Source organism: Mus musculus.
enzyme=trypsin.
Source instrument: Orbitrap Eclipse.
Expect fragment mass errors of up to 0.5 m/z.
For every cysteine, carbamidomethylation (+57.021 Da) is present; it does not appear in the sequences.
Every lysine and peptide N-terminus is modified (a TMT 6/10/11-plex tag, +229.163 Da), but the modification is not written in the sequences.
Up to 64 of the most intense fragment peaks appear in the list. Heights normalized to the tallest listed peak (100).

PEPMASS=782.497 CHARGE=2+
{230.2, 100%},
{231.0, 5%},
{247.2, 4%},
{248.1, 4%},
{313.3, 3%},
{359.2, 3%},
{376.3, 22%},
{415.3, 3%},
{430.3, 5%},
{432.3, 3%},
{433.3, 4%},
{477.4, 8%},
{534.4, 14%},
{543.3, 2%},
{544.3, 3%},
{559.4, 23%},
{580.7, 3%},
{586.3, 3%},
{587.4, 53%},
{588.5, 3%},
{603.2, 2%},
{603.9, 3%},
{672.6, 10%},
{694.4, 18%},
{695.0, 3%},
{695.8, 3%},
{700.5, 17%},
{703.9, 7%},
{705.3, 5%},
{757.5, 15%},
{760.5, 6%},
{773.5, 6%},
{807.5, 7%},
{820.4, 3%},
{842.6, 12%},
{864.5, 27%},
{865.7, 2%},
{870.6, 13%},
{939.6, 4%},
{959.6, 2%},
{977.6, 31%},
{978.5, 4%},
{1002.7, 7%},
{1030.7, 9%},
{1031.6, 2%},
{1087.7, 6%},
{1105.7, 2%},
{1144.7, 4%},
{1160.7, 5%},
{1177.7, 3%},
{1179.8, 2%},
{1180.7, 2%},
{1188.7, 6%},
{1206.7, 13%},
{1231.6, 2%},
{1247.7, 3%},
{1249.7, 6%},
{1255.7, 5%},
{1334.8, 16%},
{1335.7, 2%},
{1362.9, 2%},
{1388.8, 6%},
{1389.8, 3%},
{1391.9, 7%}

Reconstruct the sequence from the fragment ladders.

The precursor sits at m/z 782.497 with charge 2+, so the neutral mass is 1562.979 Da.

From a start of water plus a proton (19.018), the y ions read from the C-terminal end:
y1 376.3: +357.3 = K(+229.16)
y2 477.4: +101.1 = T
y3 534.4: +57.0 = G
y4 694.4: +160.0 = C(+57.02)
y5 807.5: +113.1 = L/I
y6 864.5: +57.0 = G
y7 977.6: +113.1 = L/I
The last y ion falls 586.4 short of MH+, which corresponds to K(+229.16) with the terminal +229.16

The b series goes from the N-terminus, and its starting value is a proton (1.007):
b1 587.4: +586.4 = K(+229.16) with the terminal +229.16
b2 700.5: +113.1 = L/I
b3 757.5: +57.0 = G
b4 870.6: +113.1 = L/I
b5 1030.7: +160.1 = C(+57.02)
b6 1087.7: +57.0 = G
b7 1188.7: +101.0 = T
From the end of the b ladder to the whole peptide (MH+, less water): 357.3 = K(+229.16)

Answer: the peptide is KLGLCGTK, with calculated mass 1562.979 Da. Telling L from I takes more than these masses.

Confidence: near certain, 99%
Fragment assignments: 359.2 [y1-NH3], 376.3 [y1], 477.4 [y2], 534.4 [y3], 559.4 [a1], 587.4 [b1], 588.5 [b1 13C], 672.6 [a2], 694.4 [y4], 700.5 [b2], 757.5 [b3], 773.5 [precursor-H2O²⁺], 807.5 [y5], 842.6 [a4], 864.5 [y6], 865.7 [y6 13C], 870.6 [b4], 959.6 [y7-H2O], 977.6 [y7], 978.5 [y7 13C], 1002.7 [a5], 1030.7 [b5], 1031.6 [b5 13C], 1087.7 [b6], 1188.7 [b7]